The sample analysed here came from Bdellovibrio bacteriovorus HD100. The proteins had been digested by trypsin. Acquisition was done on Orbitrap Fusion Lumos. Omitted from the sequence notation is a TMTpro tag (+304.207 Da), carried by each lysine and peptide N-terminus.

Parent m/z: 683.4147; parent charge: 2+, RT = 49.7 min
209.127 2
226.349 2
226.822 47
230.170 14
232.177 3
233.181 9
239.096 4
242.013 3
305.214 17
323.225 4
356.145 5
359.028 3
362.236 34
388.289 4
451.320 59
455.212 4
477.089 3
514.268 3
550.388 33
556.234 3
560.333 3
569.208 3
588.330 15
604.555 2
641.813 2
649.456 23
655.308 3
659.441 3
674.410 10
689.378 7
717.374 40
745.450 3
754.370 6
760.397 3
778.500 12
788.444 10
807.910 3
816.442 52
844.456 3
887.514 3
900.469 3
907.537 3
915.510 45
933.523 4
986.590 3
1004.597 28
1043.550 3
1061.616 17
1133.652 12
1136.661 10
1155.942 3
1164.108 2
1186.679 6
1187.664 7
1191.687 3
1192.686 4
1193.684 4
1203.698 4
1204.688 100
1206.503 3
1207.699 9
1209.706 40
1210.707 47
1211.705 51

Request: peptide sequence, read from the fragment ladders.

A precursor at m/z 683.4147 with charge 2+ means a neutral mass of 1364.815 Da.

y-ion ladder, read starting at the C-terminus, from H2O plus a proton (19.018):
y1 451.320: +432.302 = K(+304.21)
y2 550.388: +99.068 = V
y3 649.456: +99.068 = V
y4 778.500: +129.044 = E
y5 907.537: +129.037 = E
y6 1004.597: +97.060 = P
Final y -> MH+: 361.23 = G with the terminal +304.21

Reading from the N-terminal end, the b series starts at a proton (1.007):
b1 362.236: +361.229 = G with the terminal +304.21
b3 588.330: +226.094 = possibly E + P (order not shown)
b4 717.374: +129.044 = E
b5 816.442: +99.068 = V
b6 915.510: +99.068 = V
The gap from the last b ion to the whole peptide (MH+, less water) is 432.30, which corresponds to K(+304.21)

Answer: the peptide is GPEEVVK, with calculated mass 1364.816 Da.

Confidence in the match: firm
Fragment ions: tag ion at 305.214 | internal PEE at 356.145 | b1 at 362.236 | y1 at 451.320 | internal PEEV at 455.212 | y2 at 550.388 | a3 at 560.333 | b3 at 588.330 | y3 at 649.456 | p-H2O(2+) at 674.410 | a4 at 689.378 | b4 at 717.374 | y4 at 778.500 | a5 at 788.444 | b5 at 816.442 | a6 at 887.514 | y5 at 907.537 | b6 at 915.510 | y6-H2O at 986.590 | y6 at 1004.597